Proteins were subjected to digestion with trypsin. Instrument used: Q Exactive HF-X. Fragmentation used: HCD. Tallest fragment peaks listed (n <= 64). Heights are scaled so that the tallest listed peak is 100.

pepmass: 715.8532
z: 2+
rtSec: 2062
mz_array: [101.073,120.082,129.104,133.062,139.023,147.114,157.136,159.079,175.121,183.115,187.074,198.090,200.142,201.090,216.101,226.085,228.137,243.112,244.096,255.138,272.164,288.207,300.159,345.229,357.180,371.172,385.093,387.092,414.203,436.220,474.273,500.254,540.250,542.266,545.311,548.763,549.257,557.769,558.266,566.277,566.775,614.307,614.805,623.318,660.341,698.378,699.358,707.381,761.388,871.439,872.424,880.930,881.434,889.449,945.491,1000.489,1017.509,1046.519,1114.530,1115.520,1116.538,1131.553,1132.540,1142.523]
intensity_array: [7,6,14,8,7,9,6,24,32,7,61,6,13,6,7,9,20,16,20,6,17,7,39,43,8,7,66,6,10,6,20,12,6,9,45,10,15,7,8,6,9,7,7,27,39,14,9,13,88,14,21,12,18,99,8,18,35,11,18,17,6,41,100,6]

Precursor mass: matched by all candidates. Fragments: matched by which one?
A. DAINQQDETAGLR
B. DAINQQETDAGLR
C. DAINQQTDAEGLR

DAINQQTDAEGLR, labeled C.

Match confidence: fairly confident, 90%
Ion assignments: {"y8": 889.449, "y7": 761.388, "b2": 187.074, "y5": 545.311, "y3": 345.229, "y10": 1131.553, "y6": 660.341, "b3": 300.159, "y9": 1017.509, "y1": 175.121, "a2": 159.079, "y8-NH3": 872.424, "y4": 474.273, "internal IN": 228.137, "y9-NH3": 1000.489, "y10-NH3": 1114.530, "a3": 272.164, "internal NQ": 243.112, "y8-H2O": 871.439, "internal IN-CO": 200.142, "y9-H2O^2": 500.254, "b4": 414.203, "b5": 542.266, "y10-NH3^2+i": 558.266, "y11-NH3^2+i": 614.805, "y2": 288.207, "y10-NH3^2": 557.769, "immonium Q": 101.073, "y11-NH3^2": 614.307, "internal NQQ": 371.172, "y8-H2O^2": 436.220, "internal AE": 201.090, "y10^2": 566.277}